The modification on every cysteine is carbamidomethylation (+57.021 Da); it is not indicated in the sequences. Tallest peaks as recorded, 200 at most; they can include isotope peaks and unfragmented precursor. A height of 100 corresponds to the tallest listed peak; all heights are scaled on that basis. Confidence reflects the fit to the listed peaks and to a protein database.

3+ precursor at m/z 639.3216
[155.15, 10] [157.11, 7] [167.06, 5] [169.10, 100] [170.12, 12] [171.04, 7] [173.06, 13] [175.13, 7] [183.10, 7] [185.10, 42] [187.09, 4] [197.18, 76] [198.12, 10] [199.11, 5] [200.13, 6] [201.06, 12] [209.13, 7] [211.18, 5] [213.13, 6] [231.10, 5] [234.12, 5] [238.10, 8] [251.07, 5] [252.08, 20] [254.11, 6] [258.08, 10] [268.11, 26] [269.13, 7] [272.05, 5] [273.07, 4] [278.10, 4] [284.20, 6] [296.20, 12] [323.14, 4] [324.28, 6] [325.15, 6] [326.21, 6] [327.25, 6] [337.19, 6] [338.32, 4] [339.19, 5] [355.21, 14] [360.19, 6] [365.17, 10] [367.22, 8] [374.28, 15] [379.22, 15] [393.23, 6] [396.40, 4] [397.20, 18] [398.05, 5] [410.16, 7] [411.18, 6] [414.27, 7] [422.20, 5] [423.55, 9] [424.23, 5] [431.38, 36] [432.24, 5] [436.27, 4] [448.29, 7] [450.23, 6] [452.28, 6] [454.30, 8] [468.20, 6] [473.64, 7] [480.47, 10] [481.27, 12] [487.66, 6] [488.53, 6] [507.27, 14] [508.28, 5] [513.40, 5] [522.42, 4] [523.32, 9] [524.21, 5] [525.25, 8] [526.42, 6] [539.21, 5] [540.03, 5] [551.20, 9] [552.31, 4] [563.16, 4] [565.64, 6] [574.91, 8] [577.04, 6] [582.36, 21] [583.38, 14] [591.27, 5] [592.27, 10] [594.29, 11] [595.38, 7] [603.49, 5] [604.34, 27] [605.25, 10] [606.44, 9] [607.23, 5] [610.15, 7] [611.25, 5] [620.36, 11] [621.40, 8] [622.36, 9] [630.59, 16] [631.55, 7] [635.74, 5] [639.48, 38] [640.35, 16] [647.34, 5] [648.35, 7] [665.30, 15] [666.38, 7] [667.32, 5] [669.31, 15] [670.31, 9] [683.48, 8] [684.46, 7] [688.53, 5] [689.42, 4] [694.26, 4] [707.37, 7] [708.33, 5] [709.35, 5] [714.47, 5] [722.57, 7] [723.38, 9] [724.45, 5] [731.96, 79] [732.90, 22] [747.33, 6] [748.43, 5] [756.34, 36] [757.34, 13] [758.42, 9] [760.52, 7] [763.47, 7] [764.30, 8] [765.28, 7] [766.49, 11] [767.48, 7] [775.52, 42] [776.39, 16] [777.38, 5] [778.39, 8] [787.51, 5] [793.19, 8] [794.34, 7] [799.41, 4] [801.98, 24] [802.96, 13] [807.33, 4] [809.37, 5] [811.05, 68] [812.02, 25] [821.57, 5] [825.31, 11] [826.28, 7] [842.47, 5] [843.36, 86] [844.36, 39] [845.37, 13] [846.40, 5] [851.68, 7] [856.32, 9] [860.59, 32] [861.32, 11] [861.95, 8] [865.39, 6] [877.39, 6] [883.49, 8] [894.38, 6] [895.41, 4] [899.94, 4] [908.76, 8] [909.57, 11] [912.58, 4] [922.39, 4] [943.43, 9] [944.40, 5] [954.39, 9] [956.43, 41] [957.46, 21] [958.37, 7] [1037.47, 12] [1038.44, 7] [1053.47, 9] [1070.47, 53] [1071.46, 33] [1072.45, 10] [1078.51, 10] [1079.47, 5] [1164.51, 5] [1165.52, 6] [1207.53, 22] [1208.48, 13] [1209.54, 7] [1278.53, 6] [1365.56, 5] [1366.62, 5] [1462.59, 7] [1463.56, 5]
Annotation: y1 +R(+10) = 185.10; y3 +PD = 397.20; y4 +A = 468.20; y5 +G = 525.25; y6 +G = 582.36; y7 +S = 669.31; y8 +S = 756.34; y9 +S = 843.36; y10 +I = 956.43; y11 +N = 1070.47; y12 +H = 1207.53; y12²⁺ = 604.34; y13 +A = 1278.53; y14 +S = 1365.56; y15 +P = 1462.59; y15²⁺ = 731.96; y16²⁺ +S = 775.52; y17²⁺ +A = 811.05; y18²⁺ +V = 860.59; b2 +VP = 197.18; b3 +V = 296.20; b4 +A = 367.22; b5 +S = 454.30; b6 +P = 551.20; b8 +SA = 709.35; y5-H2O = 507.27; y9-H2O = 825.31; y11-NH3 = 1053.47; y16-H2O²⁺ = 766.49; y17-H2O²⁺ = 801.98; b5-H2O = 436.27; b7-H2O = 620.36; a2 = 169.10; a3 = 268.11; a6 = 523.32; y3 13C = 398.05; b6 13C = 552.31; y8 13C = 757.34; y9-H2O 13C = 826.28; y9 13C = 844.36; y10 13C = 957.46; y11 13C = 1071.46; y12 13C = 1208.48; y14 13C = 1366.62; y15 13C = 1463.56
First choice: VPVASPSAHNISSSGGAPDR(+10) 0.99
Theoretical neutral mass: 1914.9423 Da | Precursor mass error: +0.3 ppm | From protein: Serine/threonine-protein kinase MARK2 (MARK2, Q7KZI7)

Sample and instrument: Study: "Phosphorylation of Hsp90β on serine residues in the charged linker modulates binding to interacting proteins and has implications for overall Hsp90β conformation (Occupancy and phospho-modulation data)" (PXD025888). This one is from Homo sapiens. The instrument used was Orbitrap Fusion. Fragments were measured at unit resolution, so match them within 0.5 m/z.